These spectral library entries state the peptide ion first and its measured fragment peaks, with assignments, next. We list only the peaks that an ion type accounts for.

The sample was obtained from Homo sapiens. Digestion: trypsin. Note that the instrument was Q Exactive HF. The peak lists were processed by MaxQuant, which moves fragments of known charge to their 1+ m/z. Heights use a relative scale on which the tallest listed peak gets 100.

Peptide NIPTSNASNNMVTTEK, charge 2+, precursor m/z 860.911
147.112, 28 (y1)
171.112, 34 (int. PT-CO)
199.107, 33 (int. PT)
200.139, 100 (a2)
258.147, 18 (y2-H2O)
276.155, 21 (y2)
377.201, 19 (y3)
478.250, 45 (y4)
738.827, 23 (y14-NH3^2+)
822.400, 31 (y7)
1023.468, 45 (y9)
1094.513, 40 (y10)
1396.635, 18 (y13)
1493.691, 52 (y14)
Confidence: 0.99